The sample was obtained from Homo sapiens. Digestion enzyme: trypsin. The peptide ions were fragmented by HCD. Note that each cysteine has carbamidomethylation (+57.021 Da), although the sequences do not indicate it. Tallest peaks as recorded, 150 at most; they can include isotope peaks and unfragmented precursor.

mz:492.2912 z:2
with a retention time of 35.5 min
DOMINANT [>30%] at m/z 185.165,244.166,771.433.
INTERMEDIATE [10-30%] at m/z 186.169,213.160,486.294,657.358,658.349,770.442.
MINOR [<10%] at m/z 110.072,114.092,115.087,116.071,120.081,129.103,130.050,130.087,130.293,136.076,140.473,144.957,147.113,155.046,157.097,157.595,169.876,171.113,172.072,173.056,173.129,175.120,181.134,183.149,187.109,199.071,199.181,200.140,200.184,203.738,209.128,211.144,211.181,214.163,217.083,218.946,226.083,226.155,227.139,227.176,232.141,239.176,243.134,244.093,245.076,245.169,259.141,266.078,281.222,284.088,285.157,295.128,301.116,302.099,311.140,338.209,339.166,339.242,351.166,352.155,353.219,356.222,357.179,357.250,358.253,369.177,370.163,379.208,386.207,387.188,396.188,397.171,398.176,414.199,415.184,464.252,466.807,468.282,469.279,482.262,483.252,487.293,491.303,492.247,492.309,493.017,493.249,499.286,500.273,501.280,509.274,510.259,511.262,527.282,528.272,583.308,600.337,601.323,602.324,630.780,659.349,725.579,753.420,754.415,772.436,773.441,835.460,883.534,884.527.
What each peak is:
  129.103 y1-18
  130.087 y1-17
  147.113 y1
  171.113 internal LG
  173.056 internal GN[Deamidated]
  183.149 internal LP-28
  185.165 a2
  186.169 a2 M+1
  199.181 internal IL-28
  200.184 internal IL-28 M+1
  211.144 internal LP
  213.160 b2
  214.163 b2 M+1
  217.083 internal N[Deamidated]E-28
  226.155 y2-18
  227.139 y2-17
  227.176 internal IL
  243.134 internal EL
  244.166 y2
  245.076 internal N[Deamidated]E
  245.169 y2 M+1
  284.088 internal GN[Deamidated]E-18
  302.099 internal GN[Deamidated]E
  339.242 y3-18
  357.250 y3
  358.253 y3 M+1
  415.184 internal LGN[Deamidated]E
  468.282 y4-18
  486.294 y4
  487.293 y4 M+1
  583.308 y5-18
  601.323 y5
  602.324 y5 M+1
  658.349 y6
  659.349 y6 M+1
  753.420 y7-18
  771.433 y7
  772.436 y7 M+1
  773.441 y7 M+2
Peptide: VILGN[Deamidated]ELPK 95%
Elemental formula: C45H78N10O14; Mass error: -2.1 ppm; Share of listed intensity explained: 68%; Protein match: Proteasome subunit beta type-9 (PSMB9, P28065); Organism: Homo sapiens; Residues the ladder does not order: V1-I2